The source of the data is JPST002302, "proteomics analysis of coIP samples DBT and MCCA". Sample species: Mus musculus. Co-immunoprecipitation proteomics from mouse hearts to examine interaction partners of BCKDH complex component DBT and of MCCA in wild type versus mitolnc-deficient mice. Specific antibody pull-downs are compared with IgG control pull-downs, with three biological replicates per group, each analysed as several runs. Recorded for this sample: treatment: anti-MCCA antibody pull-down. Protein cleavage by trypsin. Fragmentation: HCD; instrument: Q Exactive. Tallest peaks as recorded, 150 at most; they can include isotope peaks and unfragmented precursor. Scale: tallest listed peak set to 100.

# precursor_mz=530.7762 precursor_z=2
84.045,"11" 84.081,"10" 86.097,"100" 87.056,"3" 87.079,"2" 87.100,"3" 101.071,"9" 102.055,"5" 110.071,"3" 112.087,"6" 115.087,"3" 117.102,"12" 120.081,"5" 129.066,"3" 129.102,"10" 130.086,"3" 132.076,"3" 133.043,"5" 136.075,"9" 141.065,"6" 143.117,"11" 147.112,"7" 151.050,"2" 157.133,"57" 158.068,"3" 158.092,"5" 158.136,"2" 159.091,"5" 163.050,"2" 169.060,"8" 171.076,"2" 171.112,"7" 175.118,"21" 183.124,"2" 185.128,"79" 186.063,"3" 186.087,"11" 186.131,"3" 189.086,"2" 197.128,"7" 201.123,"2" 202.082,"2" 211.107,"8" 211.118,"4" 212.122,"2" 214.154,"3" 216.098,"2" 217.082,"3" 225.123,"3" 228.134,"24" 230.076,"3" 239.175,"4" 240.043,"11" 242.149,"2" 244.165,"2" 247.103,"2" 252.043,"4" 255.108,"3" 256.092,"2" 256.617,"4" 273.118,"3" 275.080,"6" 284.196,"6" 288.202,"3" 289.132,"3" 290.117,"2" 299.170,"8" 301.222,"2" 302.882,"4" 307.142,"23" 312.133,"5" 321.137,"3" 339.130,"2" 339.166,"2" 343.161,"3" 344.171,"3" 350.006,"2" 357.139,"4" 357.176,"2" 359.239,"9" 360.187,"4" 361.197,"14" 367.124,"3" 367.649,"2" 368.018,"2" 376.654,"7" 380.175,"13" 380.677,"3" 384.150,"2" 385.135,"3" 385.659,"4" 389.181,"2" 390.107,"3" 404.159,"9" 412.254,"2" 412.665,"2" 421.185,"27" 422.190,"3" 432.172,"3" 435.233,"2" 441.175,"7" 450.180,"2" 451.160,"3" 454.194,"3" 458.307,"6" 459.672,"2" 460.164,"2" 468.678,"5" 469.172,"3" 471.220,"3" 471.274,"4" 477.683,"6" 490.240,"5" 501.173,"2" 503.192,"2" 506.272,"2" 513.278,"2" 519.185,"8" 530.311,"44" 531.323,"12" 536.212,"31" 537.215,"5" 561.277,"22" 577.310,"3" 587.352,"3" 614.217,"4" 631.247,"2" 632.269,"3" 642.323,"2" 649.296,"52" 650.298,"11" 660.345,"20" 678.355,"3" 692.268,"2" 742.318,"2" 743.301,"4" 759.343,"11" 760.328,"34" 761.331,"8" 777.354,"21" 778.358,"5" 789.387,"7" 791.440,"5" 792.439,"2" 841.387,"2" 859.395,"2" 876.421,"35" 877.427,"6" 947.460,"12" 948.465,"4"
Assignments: 147.112 y1 +K, 307.142 y2 +C[+57.0215], 421.185 y3 +N, 536.212 y4 +D, 649.296 y5 +L, 777.354 y6 +Q, 389.181 y6^2+, 876.421 y7 +V, 947.460 y8 +A, 185.128 b2 +LA, 284.196 b3 +V, 412.254 b4 +Q, 129.102 y1-18, 130.086 y1-17, 289.132 y2-18, 290.117 y2-17, 404.159 y3-17, 519.185 y4-17, 632.269 y5-17, 759.343 y6-18, 760.328 y6-17, 380.175 y6-18^2+, 859.395 y7-17, 157.133 a2, 143.117 int. AV-28, 171.112 int. AV, 202.082 int. DN-28, 214.154 int. QL-28, 228.134 int. VQ, 230.076 int. DN, 242.149 int. QL, 275.080 int. NC[+57.0215], 299.170 int. AVQ, 343.161 int. LDN, 357.176 int. QLD, 390.107 int. DNC[+57.0215], 471.220 int. QLDN, 503.192 int. LDNC[+57.0215], 84.045 immonium Q-17, 84.081 immonium K-17, 86.097 immonium L/I, 87.056 immonium N, 101.071 immonium Q, 133.043 immonium C(cam), 87.100 immonium L/I isotope, 158.136 a2 isotope, 186.131 b2 isotope, 380.677 y6-18^2+ isotope, 422.190 y3 isotope, 537.215 y4 isotope, 650.298 y5 isotope, 761.331 y6-17 isotope, 778.358 y6 isotope, 877.427 y7 isotope, 948.465 y8 isotope
Proposed peptide: LAVQLDNC[+57.0215]K
Confidence: 99%
PTMs: carbamidomethylation on C8 | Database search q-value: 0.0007